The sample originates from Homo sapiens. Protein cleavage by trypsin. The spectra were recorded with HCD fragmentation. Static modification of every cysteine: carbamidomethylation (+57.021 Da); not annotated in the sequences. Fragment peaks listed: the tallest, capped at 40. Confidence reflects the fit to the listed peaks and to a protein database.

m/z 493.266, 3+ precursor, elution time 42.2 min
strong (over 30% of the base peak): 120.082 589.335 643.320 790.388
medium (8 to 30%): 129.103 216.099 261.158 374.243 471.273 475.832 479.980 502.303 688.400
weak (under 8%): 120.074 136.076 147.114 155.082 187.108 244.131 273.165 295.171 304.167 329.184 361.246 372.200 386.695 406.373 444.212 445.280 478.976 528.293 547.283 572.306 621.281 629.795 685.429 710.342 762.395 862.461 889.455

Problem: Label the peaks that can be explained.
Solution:
- 120.082: F immonium
- 129.103: y1-H2O+
- 147.114: y1+
- 187.108: internal-SV
- 216.099: internal-QS
- 244.131: y2-NH3+
- 261.158: y2+
- 295.171: y6++
- 329.184: internal-SGAL
- 372.200: b3+
- 374.243: y3+
- 386.695: b7-H2O++
- 445.280: y4+
- 471.273: b4+
- 502.303: y5+
- 528.293: b5+
- 572.306: y6-NH3+
- 589.335: y6+
- 643.320: b6+
- 688.400: y7+
- 762.395: a7+
- 790.388: b7+
- 889.455: b8+

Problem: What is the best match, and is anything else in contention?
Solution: RQSVGDFVSGALNK
How sure: 99%

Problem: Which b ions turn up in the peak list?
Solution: b3, b4, b5, b6, b7 and b8.